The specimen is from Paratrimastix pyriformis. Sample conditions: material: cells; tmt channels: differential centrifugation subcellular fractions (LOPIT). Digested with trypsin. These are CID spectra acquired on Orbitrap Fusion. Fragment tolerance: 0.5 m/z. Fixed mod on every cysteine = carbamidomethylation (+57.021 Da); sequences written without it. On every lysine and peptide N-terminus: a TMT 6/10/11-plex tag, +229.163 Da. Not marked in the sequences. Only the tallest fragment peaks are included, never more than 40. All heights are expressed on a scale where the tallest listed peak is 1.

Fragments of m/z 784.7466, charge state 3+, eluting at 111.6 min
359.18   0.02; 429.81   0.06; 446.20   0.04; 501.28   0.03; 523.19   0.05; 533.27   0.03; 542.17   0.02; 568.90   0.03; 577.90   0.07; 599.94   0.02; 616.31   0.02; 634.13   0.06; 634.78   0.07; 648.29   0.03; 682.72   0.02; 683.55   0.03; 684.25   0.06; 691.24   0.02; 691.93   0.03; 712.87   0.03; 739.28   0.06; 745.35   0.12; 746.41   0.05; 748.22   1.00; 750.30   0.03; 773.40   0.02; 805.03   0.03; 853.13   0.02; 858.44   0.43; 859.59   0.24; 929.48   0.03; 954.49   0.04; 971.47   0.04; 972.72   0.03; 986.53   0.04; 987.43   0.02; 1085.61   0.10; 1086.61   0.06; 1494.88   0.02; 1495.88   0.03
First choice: TAVDEPSGPALNIPLDSSPSR
Conf.: confident
Mods: only the fixed ones; Calculated mass: 2351.2172 Da; Precursor mass error: +0.3 ppm; Bond coverage: 13 of 20; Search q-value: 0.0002; Neutral mass: 2351.218 Da; Stretches of unproven order: T1-V3, P6-S7, P9-A10, P14-L15, P19-R21
Ion assignments:
359.18   0.02 "y3"; 429.81   0.06 "y8²⁺"; 446.20   0.04 "y4"; 501.28   0.03 "b3"; 523.19   0.05 "none"; 533.27   0.03 "y5"; 542.17   0.02 "none"; 568.90   0.03 "b10-H2O²⁺"; 577.90   0.07 "b10²⁺"; 599.94   0.02 "none"; 616.31   0.02 "b4"; 634.13   0.06 "none"; 634.78   0.07 "none"; 648.29   0.03 "y6"; 682.72   0.02 "none"; 683.55   0.03 "none"; 684.25   0.06 "none"; 691.24   0.02 "none"; 691.93   0.03 "none"; 712.87   0.03 "y14²⁺"; 739.28   0.06 "none"; 745.35   0.12 "b5"; 746.41   0.05 "b5 isotope"; 748.22   1.00 "b13²⁺"; 750.30   0.03 "none"; 773.40   0.02 "none"; 805.03   0.03 "none"; 853.13   0.02 "b15²⁺"; 858.44   0.43 "y8"; 859.59   0.24 "y8 isotope"; 929.48   0.03 "b7"; 954.49   0.04 "none"; 971.47   0.04 "y9"; 972.72   0.03 "none"; 986.53   0.04 "b8"; 987.43   0.02 "b8 isotope"; 1085.61   0.10 "y10"; 1086.61   0.06 "y10 isotope"; 1494.88   0.02 "b13"; 1495.88   0.03 "none"